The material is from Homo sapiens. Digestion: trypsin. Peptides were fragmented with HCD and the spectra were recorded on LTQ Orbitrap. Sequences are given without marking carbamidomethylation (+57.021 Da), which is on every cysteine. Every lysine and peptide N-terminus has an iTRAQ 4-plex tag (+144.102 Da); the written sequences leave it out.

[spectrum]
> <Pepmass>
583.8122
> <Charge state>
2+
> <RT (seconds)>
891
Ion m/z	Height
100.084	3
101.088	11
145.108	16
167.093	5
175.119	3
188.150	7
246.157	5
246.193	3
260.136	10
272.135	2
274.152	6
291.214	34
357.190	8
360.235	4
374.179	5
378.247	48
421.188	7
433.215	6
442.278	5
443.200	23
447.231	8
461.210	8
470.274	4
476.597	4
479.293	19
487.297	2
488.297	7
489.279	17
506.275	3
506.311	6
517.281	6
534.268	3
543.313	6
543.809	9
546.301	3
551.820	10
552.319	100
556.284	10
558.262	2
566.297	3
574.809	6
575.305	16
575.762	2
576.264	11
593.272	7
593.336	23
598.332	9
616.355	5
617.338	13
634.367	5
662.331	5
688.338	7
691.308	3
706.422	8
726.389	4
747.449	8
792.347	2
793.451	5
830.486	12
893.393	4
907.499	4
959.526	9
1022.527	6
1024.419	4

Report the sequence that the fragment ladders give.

Precursor m/z 583.8122 at 2+ works out to 1165.610 Da neutral mass.

We read the y series from the C-terminus, starting from water plus a proton (19.018):
y1 291.214: +272.196 = K(+144.10)
y2 378.247: +87.033 = S
y3 479.293: +101.046 = T
y4 593.336: +114.043 = N
y5 706.422: +113.086 = L/I
y6 793.451: +87.029 = S
y7 907.499: +114.048 = N
From the final y ion to the whole peptide (MH+): 259.12 = D with the terminal +144.10

In the b series, reading runs from the N-terminus and begins at a proton (1.007):
b1 260.136: +259.129 = D with the terminal +144.10
b2 374.179: +114.043 = N
b3 461.210: +87.031 = S
b5 688.338: +227.128 = a gap that may be A + R, or L/I + N, or Q + V (this step gives no order)
The whole peptide (MH+ - H2O) lies 460.27 above the last b ion, matching a stretch that the mass alone does not identify

Peptide match DNSINTSK; calc. mass 1165.618 Da. Caveat: nothing in these steps tells L from I.

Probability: 0.99
Matched peaks: intact tag at 145.11; b1 at 260.14; y1 at 291.21; y2-H2O at 360.24; b2 at 374.18; y2 at 378.25; a3 at 433.22; b3-H2O at 443.20; b3 at 461.21; y3 at 479.29; b4-H2O at 556.28; p-H2O^2 at 574.81; p-NH3^2 at 575.31; y4 at 593.34; b5 at 688.34; y5 at 706.42; y6 at 793.45; y7 at 907.50